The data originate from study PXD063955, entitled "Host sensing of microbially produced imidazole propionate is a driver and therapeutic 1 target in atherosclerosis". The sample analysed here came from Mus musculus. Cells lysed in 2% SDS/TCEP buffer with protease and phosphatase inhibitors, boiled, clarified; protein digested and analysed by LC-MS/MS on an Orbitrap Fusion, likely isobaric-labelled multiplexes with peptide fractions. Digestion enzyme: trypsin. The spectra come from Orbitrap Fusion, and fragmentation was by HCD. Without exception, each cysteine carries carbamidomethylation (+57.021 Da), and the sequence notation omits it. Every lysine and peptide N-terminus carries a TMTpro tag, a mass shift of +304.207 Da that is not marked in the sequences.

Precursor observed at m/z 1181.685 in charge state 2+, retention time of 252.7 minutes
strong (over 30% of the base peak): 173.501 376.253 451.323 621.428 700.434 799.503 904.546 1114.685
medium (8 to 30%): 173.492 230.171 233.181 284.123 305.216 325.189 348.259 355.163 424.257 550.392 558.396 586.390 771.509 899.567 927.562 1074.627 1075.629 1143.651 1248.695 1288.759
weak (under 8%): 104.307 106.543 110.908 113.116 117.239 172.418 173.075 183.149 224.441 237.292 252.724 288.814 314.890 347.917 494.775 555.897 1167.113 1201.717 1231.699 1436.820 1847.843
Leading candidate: APLNVQFSSPLPGEAVK - 99%
Molecular formula: C96[13C]14H178N22[15N]4O30
Observed mass: 2361.355 Da
Residues whose order the peaks leave open: P2-L3, P10-L11, P12-E14
Annotated peaks: internal PGE at 284.123, whole tag at 305.216, internal PLN at 325.189, a1 at 348.259, internal PGEA at 355.163, b1 at 376.253, internal PLNV at 424.257, y1 at 451.323, y2 at 550.392, a3 at 558.396, b3 at 586.390, y3 at 621.428, b4 at 700.434, a5 at 771.509, b5 at 799.503, a6 at 899.567, y6 at 904.546, b6 at 927.562, b7 at 1074.627, b7 M+1 at 1075.629, y8 at 1114.685, b8-18 at 1143.651, y9 at 1201.717, b9 at 1248.695, y10 at 1288.759